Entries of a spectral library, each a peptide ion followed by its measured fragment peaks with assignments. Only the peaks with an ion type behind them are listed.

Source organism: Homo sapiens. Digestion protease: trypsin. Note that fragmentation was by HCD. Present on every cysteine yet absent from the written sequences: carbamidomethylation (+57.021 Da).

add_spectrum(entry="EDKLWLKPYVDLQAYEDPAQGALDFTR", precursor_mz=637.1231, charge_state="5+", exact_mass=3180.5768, mass_to_charge=[129.07,136.08,141.10,159.09,169.10,175.12,207.11,227.07,235.11,242.15,245.08,261.12,276.17,284.13,293.11,297.16,360.19,408.14,412.18,423.24,445.23,475.22,479.18,486.26,488.29,538.26,651.35,654.33,672.34,685.36,694.37,722.39,750.91,767.41,779.41,785.42,814.94,850.46,890.44,907.46,1054.02,1075.55], height=[0.07,0.47,0.07,0.26,0.09,0.18,0.14,0.07,0.14,0.10,0.07,0.08,0.12,0.07,0.11,0.26,0.08,0.23,0.08,0.62,0.10,0.12,0.09,0.09,0.08,0.99,0.77,0.10,0.08,0.13,0.33,0.20,0.09,0.20,1.00,0.17,0.09,0.14,0.12,0.17,0.11,0.16], assignment=["GA internal","imm(Y)","PA-CO internal","imm(W)","PA internal","y1","AY-CO internal","b2-H2O","AY internal","LQ internal","b2","y4-NH3++","y2","DPA internal","YE internal","PAQ internal","PYV internal","YED internal","DPAQ internal","y3","y8-H2O++","PYVD internal","AYED internal","b4","KPYV internal","y4","y5","b5-H2O","b5","b11-H2O++","b11++","y6","b12++","b6-H2O","y7","b6","b13++","b14++","y8-NH3","y8","b17++","y10"])
Confidence: 99%